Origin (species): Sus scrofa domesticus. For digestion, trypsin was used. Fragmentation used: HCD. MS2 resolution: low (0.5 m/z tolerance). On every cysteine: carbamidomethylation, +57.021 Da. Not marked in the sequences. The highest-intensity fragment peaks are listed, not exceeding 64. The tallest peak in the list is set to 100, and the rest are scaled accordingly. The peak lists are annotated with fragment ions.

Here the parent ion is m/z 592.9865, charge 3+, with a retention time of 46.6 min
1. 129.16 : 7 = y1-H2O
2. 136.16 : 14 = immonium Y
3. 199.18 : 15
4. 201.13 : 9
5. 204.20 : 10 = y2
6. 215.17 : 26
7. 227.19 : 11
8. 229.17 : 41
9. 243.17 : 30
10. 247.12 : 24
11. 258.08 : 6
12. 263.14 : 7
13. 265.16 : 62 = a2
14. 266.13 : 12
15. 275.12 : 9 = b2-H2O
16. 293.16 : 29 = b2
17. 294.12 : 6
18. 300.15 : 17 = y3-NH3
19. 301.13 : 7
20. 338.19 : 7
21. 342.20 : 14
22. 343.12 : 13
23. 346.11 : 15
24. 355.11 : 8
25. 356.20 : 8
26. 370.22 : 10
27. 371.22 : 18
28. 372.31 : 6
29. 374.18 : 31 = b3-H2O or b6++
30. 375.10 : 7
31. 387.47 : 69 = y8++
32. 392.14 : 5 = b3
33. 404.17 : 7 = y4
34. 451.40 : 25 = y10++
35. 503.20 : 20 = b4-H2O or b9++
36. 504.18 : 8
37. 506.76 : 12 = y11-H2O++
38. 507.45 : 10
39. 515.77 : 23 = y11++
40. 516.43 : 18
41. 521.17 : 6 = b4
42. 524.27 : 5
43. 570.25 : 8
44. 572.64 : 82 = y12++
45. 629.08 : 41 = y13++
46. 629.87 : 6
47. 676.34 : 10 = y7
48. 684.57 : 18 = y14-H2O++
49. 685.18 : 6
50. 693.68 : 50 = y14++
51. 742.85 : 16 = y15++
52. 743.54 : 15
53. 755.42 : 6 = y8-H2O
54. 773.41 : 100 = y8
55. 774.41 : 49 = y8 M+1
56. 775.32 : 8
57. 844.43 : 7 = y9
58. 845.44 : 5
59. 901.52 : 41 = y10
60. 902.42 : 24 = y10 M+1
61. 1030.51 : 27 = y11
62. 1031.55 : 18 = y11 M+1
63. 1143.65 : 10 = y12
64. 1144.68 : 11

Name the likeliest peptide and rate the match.
EYVEILEGAPGSKSLGK (confidence 99%)

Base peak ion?
The signal at m/z 773.41 is annotated y8: the last 8 residues (PGSKSLGK), charge 1+.